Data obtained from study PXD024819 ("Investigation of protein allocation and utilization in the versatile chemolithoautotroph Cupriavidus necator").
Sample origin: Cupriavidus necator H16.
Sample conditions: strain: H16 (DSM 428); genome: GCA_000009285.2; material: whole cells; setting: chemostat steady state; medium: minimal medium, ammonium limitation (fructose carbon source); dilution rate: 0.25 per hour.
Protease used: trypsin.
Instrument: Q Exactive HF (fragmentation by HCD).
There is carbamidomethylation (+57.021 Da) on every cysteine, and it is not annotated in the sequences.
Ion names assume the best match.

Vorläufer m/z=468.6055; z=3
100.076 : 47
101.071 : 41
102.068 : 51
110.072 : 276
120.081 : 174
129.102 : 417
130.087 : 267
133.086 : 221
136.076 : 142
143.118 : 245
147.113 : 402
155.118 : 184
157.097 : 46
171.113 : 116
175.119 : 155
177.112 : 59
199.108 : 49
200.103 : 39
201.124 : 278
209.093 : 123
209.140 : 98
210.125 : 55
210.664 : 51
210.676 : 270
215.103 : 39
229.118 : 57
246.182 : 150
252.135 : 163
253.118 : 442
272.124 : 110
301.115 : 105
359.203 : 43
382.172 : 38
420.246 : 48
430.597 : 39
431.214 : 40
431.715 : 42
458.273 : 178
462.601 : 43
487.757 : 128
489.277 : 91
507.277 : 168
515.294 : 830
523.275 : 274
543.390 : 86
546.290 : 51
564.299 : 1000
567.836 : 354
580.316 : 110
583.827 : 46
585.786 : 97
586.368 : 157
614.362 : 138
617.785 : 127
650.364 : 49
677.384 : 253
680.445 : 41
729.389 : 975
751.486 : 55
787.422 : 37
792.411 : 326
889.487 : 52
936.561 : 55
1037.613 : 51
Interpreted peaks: 101.071: Imm-Q, 110.072: Imm-H, 129.102: y1-H2O, 130.087: y1-NH3, 147.113: y1, 246.182: y2, 252.135: b2-H2O, 253.118: b2-NH3, 431.214: b8(2+), 431.715: b8(2+) 13C, 462.601: precursor-H2O(3+), 487.757: b9(2+), 523.275: b10(2+), 543.390: y5, 567.836: y11(2+), 680.445: y6, 751.486: y7, 936.561: y9, 1037.613: y10
Best candidate: (+26)-DKPTGQAHLALVK 0.70
Neutral mass: 1402.795 Da